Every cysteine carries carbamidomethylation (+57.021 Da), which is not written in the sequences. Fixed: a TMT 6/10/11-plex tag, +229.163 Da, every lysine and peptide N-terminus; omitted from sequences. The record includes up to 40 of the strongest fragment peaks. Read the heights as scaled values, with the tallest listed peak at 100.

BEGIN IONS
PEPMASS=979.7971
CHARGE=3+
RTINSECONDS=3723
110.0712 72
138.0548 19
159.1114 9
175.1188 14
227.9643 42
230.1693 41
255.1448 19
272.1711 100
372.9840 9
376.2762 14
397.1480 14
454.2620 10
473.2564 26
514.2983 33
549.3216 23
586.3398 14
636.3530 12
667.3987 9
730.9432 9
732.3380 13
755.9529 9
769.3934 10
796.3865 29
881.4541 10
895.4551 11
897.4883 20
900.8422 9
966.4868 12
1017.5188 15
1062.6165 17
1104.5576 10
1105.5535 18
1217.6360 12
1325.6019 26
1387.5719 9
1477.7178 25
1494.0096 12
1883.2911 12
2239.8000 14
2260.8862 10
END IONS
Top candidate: GVYSCVAENDHGSDLSSTSIDIEPR (prob. 90%)
Mass error: +1.2 ppm; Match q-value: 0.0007; Species: Drosophila melanogaster; Observed mass: 2936.369 Da
Identified fragments:
110.0712: immonium H
175.1188: y1
230.1693: intact tag
255.1448: y2-NH3
272.1711: y2
397.1480: DHGS internal
514.2983: y4
549.3216: b3
636.3530: b4
796.3865: b5
895.4551: b6
966.4868: b7
1017.5188: y9
1104.5576: y10
1217.6360: y11

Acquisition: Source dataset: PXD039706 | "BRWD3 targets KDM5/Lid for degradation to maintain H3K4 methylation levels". The sample was prepared from Drosophila melanogaster. Experimental condition: material: embryos; time: 18-24 h after egg laying; extract: anti-HA immunoprecipitation; mixed conditions: BRWD3-HA IP and Oregon-R control IP, 3 replicates each. enzyme=trypsin. Fragmentation by HCD; spectra measured on Orbitrap Fusion.